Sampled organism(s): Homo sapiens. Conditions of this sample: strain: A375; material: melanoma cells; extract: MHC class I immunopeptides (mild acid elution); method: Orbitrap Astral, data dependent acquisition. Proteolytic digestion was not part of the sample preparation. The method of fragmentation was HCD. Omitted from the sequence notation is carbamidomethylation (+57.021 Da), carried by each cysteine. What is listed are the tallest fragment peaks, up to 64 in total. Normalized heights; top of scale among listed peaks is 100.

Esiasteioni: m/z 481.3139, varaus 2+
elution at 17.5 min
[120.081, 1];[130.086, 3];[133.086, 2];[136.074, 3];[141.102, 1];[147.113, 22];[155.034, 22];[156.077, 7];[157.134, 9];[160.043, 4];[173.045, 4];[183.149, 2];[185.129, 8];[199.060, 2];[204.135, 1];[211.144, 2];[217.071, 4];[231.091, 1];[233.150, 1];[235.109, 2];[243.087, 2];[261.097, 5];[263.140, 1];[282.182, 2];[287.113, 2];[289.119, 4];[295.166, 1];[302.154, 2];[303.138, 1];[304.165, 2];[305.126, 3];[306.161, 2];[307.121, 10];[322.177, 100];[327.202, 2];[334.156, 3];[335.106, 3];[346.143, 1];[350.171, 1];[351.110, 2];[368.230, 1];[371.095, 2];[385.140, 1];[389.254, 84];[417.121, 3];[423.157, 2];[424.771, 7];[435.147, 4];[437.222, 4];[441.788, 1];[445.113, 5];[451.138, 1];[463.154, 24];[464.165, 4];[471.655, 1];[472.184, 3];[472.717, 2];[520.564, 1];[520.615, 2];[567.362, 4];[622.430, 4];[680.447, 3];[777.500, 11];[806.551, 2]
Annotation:
m/z 156.08: y1+ +H
m/z 368.23: y3+ +VI
m/z 567.36: y5+ +AK
m/z 680.45: y6+ +L
m/z 777.50: y7+ +P
m/z 389.25: y7++
m/z 424.77: y8++ +A
m/z 185.13: b2+ +LA
m/z 282.18: b3+ +P
m/z 806.55: b8+
m/z 157.13: a2+
m/z 622.43: PLAKVI internal
Assignment: LAPLAKVIH (confidence 99%)
Mods: none
Calculated mass: 960.6120 Da
Matched intensity: 33%
Bond coverage: 6 of 8
Residues whose order the peaks leave open: A5-K6, V7-I8